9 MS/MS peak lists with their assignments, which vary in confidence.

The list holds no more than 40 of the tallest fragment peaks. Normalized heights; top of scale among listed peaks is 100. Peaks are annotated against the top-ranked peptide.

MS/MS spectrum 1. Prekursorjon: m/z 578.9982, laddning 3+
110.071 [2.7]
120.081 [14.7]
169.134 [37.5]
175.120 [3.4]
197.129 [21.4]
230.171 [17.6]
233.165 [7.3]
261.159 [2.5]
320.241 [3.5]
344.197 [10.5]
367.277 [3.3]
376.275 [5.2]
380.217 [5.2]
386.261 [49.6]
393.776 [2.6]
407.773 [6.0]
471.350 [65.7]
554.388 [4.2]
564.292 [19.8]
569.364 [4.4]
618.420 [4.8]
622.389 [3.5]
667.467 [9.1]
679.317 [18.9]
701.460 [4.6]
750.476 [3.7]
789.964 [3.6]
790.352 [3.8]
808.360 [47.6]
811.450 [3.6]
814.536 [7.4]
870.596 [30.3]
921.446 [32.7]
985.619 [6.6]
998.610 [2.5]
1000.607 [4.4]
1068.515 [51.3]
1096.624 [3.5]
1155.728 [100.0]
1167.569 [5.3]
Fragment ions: y1 = 175.120, y5 = 564.292, y6 = 679.317, y7 = 808.360, y8 = 921.446, y9 = 1068.515, y10 = 1167.569, y12++ = 811.450, b2 = 471.350, b4 = 667.467, b5 = 814.536, b5++ = 407.773, y7-H2O = 790.352, internal-PV-CO = 169.134, internal-PV = 197.129, internal-FI-CO = 233.165, internal-FI = 261.159, internal-PVF = 344.197, internal-K[TMT6plex]PV = 554.388, internal-K[TMT6plex]PVF = 701.460, imm. F = 120.081, cleaved tag = 230.171
Likeliest peptide: IK[TMT6plex]PVFIEDANFGR
Confidence: 99%
Intensity explained: 62%
Organism: Mus musculus
Measured neutral mass: 1733.973 Da

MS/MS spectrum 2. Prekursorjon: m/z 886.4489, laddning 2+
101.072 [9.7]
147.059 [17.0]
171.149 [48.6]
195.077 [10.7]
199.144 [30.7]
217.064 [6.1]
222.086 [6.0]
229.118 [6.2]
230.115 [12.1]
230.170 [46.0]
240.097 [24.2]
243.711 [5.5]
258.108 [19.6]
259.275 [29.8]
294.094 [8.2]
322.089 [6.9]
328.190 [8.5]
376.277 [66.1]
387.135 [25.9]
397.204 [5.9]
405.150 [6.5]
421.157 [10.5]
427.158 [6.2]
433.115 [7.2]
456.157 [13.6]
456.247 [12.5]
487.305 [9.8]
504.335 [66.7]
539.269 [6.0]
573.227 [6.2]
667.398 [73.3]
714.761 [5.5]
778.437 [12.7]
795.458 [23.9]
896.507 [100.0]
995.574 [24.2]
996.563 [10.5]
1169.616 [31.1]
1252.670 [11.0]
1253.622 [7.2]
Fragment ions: y1 = 376.277, y2 = 504.335, y3 = 667.398, y4 = 795.458, y5 = 896.507, y6 = 995.574, y7 = 1169.616, b2 = 199.144, b3 = 328.190, b4 = 456.247, y2-NH3 = 487.305, y4-NH3 = 778.437, a2 = 171.149, internal-VE = 229.118, internal-TQ = 230.115, internal-EQ-H2O = 240.097, internal-EQ = 258.108, internal-M[Oxidation]C[Propionamide]-CO = 294.094, internal-M[Oxidation]C[Propionamide] = 322.089, internal-M[Oxidation]C[Propionamide]V = 421.157, imm. Q = 101.072, cleaved tag = 230.170
Likeliest peptide: VVEQM[Oxidation]C[Propionamide]VTQYQK[TMT6plex]
Confidence: 99%
Intensity explained: 78%
Measured neutral mass: 1770.883 Da

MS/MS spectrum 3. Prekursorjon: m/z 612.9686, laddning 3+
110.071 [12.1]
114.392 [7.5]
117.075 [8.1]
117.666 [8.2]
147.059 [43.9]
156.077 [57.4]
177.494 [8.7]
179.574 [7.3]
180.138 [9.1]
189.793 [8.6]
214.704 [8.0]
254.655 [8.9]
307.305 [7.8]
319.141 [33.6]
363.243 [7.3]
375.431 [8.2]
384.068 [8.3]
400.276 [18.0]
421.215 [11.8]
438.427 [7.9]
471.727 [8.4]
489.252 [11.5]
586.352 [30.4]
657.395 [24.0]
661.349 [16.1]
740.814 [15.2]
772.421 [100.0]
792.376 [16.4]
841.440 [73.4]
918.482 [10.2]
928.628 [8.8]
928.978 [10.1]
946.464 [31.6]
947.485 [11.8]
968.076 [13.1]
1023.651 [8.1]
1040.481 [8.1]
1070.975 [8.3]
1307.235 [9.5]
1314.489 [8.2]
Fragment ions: y1 = 156.077, y2 = 319.141, y4 = 489.252, y7 = 792.376, b2 = 400.276, b3 = 586.352, b4 = 657.395, b5 = 772.421, b6 = 946.464, imm. H = 110.071
Likeliest peptide: [TMT6plex]-GLWADC[Propionamide]VMATGLYH
Confidence: 99%
Intensity explained: 47%
Organism: Mus musculus
Measured neutral mass: 1835.884 Da

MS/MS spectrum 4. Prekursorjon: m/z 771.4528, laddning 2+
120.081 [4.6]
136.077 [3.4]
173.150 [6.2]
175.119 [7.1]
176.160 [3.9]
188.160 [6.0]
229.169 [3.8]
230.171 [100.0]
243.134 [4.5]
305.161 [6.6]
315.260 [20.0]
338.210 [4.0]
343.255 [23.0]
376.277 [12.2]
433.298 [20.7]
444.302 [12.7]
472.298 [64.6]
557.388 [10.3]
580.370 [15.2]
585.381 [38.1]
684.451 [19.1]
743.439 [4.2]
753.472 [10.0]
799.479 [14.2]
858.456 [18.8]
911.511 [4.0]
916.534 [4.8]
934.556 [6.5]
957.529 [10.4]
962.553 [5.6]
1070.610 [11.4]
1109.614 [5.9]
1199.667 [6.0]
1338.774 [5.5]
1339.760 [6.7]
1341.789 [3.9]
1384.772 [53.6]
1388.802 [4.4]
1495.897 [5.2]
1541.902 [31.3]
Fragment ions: y1 = 376.277, y2 = 433.298, y3 = 580.370, y4 = 743.439, y5 = 858.456, y6 = 957.529, y7 = 1070.610, y8 = 1199.667, b1 = 343.255, b2 = 472.298, b3 = 585.381, b4 = 684.451, b5 = 799.479, b6 = 962.553, b7 = 1109.614, a1 = 315.260, a2 = 444.302, a3 = 557.388, prec = 1541.902, internal-EL = 243.134, imm. F = 120.081, imm. Y = 136.077, cleaved tag = 230.171
Likeliest peptide: [TMT6plex]-LELVS[Formyl]YFGK[TMT6plex]
Confidence: 90%
Intensity explained: 76%
Organism: Mus musculus
Measured neutral mass: 1540.891 Da

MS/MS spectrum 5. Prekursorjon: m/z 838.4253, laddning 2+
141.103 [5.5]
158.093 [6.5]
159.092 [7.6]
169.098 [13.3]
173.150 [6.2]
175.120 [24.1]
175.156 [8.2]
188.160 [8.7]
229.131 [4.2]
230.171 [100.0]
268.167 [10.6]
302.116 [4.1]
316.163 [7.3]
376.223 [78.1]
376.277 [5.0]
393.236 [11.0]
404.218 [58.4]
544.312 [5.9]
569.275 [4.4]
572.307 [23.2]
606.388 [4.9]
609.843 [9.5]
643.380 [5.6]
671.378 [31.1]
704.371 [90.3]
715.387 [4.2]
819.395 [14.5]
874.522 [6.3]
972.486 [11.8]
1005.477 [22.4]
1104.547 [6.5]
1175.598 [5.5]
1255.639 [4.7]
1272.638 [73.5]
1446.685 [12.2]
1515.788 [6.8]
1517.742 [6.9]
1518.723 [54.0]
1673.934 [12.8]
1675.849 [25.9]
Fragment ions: y1 = 175.120, y8 = 704.371, y9 = 819.395, y10 = 1005.477, y11 = 1104.547, y13 = 1272.638, b1 = 404.218, b3 = 572.307, b4 = 671.378, b6 = 972.486, y1-NH3 = 158.093, y2-NH3 = 229.131, y3-NH3 = 316.163, a1 = 376.223, a3 = 544.312, a4 = 643.380, prec = 1675.849, internal-PA-CO = 141.103, internal-PA = 169.098, internal-PAV = 268.167, internal-WN[Deamidated] = 302.116, internal-PAVWN[Deamidated] = 569.275, imm. W = 159.092, cleaved tag = 230.171
Likeliest peptide: [TMT6plex]-C[Propionamide]PAVWN[Deamidated]GSGAVSAR
Confidence: 99%
Intensity explained: 79%
Organism: Mus musculus
Measured neutral mass: 1674.836 Da

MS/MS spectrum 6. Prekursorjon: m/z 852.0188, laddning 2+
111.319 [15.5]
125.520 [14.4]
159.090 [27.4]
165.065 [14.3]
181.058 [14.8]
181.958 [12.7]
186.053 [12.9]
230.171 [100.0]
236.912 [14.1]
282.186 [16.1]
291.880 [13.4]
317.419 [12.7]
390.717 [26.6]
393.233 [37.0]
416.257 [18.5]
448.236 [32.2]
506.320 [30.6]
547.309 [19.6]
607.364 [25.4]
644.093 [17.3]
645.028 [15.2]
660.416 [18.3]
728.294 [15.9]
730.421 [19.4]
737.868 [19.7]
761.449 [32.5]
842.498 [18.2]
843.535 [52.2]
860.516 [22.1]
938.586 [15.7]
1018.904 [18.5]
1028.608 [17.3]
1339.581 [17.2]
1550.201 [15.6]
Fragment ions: y5 = 843.535, b1 = 448.236, b2 = 547.309, b4 = 761.449, b5 = 860.516, b7 = 1028.608, b5-H2O = 842.498, internal-PAI = 282.186, imm. W = 159.090, cleaved tag = 230.171
Likeliest peptide: [TMT6plex]-W[Dioxidation]VITVPAIWK[TMT6plex]
Confidence: 85%
Runners-up: something unlisted [15%]
Intensity explained: 44%
Measured neutral mass: 1702.023 Da

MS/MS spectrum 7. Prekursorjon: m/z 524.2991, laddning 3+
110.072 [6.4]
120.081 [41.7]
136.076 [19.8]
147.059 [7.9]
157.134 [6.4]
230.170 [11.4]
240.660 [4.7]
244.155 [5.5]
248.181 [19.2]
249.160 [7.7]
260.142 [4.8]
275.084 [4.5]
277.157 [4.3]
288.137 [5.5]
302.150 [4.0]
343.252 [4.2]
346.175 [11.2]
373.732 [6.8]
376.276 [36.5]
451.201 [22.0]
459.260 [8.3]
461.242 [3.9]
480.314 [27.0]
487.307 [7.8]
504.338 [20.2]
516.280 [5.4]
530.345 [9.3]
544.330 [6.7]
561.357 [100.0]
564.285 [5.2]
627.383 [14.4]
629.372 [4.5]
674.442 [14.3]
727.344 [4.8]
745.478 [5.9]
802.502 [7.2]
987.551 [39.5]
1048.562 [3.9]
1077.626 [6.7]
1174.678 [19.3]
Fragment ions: y1 = 376.276, y2 = 504.338, y3 = 561.357, y4 = 674.442, y5 = 745.478, b2 = 277.157, b3 = 451.201, b4 = 564.285, b5 = 727.344, y2-NH3 = 487.307, y2-NH3++ = 244.155, y3-NH3 = 544.330, a2 = 249.160, internal-C[Propionamide]I-CO = 260.142, internal-C[Propionamide]I = 288.137, imm. Y = 136.076, cleaved tag = 230.170
Likeliest peptide: LYC[Propionamide]IYVAIGQK[TMT6plex]
Confidence: 99%
Intensity explained: 51%
Organism: Mus musculus
Measured neutral mass: 1569.875 Da

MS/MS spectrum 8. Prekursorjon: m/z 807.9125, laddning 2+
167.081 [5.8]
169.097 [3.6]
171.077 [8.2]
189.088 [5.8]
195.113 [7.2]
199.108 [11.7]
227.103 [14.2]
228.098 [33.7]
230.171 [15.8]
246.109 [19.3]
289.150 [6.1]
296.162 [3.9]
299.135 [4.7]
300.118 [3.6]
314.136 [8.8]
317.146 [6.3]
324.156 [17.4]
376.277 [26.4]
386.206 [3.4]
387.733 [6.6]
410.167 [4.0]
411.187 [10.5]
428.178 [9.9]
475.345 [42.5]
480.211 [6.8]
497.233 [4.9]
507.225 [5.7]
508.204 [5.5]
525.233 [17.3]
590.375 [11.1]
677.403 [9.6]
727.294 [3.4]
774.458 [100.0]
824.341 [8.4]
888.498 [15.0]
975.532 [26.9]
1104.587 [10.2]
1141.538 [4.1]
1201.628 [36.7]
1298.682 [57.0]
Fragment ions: y1 = 376.277, y2 = 475.345, y3 = 590.375, y4 = 677.403, y5 = 774.458, y6 = 888.498, y7 = 975.532, y8 = 1104.587, y9 = 1201.628, y10 = 1298.682, b2 = 189.088, b3 = 246.109, b4 = 317.146, b2-H2O = 171.077, b3-H2O = 228.098, b4-H2O = 299.135, b9-NH3 = 824.341, a4 = 289.150, internal-AP = 169.097, internal-PP = 195.113, internal-PE-CO = 199.108, internal-PE = 227.103, internal-PSD = 300.118, internal-PES = 314.136, internal-PPE = 324.156, internal-PPES = 411.187, internal-PESN = 428.178, internal-PPESN = 525.233, cleaved tag = 230.171
Likeliest peptide: TSGAPPESNPSDVK[TMT6plex]
Confidence: 99%
Intensity explained: 91%
Organism: Mus musculus
Measured neutral mass: 1613.810 Da

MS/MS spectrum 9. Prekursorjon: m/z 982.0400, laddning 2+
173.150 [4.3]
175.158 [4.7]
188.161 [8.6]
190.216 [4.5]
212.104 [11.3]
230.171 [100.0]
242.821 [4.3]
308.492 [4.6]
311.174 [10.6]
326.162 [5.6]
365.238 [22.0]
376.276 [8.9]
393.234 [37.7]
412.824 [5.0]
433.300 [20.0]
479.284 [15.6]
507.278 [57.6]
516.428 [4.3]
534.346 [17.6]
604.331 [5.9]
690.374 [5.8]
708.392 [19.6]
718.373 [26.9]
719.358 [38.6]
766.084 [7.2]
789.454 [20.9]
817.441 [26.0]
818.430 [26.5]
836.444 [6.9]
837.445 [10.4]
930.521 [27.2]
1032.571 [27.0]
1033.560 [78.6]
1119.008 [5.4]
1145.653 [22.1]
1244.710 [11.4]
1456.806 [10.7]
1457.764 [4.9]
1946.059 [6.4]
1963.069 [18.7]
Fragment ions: y1 = 376.276, y2 = 433.300, y3 = 534.346, y4 = 708.392, y5 = 836.444, y7 = 1032.571, y8 = 1145.653, y11 = 1456.806, b1 = 393.234, b2 = 507.278, b3 = 604.331, b4 = 719.358, b5 = 818.430, y4-H2O = 690.374, a1 = 365.238, a2 = 479.284, prec = 1963.069, internal-NP = 212.104, cleaved tag = 230.171
Likeliest peptide: [TMT6plex]-YNPN[Deamidated]VLPVQC[Propionamide]TGK[TMT6plex]
Confidence: 60%
Runners-up: [TMT6plex]-YNPNVLPVQ[Deamidated]C[Propionamide]TGK[TMT6plex] [30%]
The peaks do not settle the modification site.
Organism: Mus musculus
Measured neutral mass: 1962.065 Da

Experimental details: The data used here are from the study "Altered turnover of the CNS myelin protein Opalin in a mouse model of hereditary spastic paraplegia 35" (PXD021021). The sample analysed here came from Mus musculus. The study asks how loss of fatty acid 2-hydroxylase (FA2H), the cause of spastic paraplegia 35, changes the protein make-up of central nervous system myelin. Brain myelin from wild-type and FA2H knockout mice aged 6, 13 and 17 months was compared by TMT-labelled quantitative proteomics. Proteolytic enzyme: trypsin. Instrument for these spectra: LTQ Orbitrap Velos. Note that fragments of known charge are reported as if singly charged.